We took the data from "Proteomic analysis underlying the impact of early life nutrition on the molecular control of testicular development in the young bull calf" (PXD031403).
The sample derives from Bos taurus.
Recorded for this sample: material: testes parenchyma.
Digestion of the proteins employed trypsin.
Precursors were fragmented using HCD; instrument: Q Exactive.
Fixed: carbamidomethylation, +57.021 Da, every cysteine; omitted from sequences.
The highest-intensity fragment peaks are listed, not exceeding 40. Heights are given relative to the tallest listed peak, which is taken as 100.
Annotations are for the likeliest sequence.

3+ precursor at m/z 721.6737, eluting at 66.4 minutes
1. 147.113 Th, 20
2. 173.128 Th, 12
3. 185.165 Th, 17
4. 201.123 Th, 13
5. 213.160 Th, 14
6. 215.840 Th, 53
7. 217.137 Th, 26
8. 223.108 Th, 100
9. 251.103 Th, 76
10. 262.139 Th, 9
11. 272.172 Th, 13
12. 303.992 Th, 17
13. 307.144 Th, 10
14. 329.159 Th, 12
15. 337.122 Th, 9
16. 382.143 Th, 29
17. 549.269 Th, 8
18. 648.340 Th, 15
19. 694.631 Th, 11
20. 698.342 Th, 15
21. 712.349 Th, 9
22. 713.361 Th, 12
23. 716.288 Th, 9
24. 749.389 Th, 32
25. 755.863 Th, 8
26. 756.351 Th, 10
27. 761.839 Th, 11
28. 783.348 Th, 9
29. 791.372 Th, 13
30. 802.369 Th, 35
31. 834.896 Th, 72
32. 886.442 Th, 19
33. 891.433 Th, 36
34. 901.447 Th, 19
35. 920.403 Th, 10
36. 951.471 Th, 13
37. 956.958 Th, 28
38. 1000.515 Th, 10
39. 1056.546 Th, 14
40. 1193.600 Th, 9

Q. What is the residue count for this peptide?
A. 19 residues long.

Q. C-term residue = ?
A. Lysine, K.

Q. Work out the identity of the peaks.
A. 147.113: y1 +K, 262.139: y2 +D, 749.389: y6, 886.442: y7 +H, 1056.546: y9 +AV, 1193.600: y10 +H, 698.342: y12^2 +MA, 755.863: y13^2 +D, 791.372: y14^2 +A, 834.896: y15^2 +S, 891.433: y16^2 +I, 956.958: y17^2 +M, 251.103: b2 +SY, 382.143: b3 +M, 756.351: b14^2, 223.108: a2, 173.128: int. IS-CO, 201.123: int. IS

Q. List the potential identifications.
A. SYMISADMAHAVHPNYLDK (prob. 99%)